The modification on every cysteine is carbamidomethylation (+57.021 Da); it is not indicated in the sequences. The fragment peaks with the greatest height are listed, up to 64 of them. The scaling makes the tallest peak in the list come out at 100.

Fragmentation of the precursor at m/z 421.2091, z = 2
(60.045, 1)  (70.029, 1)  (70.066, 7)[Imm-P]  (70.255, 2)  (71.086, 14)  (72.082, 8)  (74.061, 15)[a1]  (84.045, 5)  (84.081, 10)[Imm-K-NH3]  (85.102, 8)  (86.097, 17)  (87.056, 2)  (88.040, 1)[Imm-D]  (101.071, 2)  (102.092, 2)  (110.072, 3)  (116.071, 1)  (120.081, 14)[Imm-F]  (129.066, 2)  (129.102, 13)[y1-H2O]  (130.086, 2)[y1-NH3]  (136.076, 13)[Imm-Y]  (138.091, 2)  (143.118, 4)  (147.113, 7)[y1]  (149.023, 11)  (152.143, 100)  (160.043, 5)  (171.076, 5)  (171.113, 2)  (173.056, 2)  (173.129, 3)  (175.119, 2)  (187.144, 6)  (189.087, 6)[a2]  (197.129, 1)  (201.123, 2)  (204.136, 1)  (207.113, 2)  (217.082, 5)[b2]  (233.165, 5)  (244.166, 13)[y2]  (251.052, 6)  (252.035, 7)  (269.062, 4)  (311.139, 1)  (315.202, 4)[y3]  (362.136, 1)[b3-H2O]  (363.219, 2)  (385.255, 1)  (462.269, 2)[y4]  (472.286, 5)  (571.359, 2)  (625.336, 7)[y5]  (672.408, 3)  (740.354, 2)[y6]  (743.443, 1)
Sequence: TDYFAPK [0.99]
Modified residues: none
Formula: C40H56N8O12
Monoisotopic mass: 840.4018 Da
Bonds covered: 6 of 6
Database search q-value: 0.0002
Species: Flavobacterium johnsoniae
Observed mass: 840.404 Da

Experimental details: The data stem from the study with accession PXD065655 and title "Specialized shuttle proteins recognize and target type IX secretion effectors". Organism: Flavobacterium johnsoniae. The sample: strain: CJ1827 (streptomycin-resistant derivative of ATCC 17061); material: cell lysate; medium: Casitone Yeast Extract (CYE); extract: anti-GFP co-immunoprecipitation after DSSO cross-linking. Protease for the digest: trypsin. Spectra were acquired on Q Exactive Plus. The software merged each recognised isotope cluster into one peak at charge 1.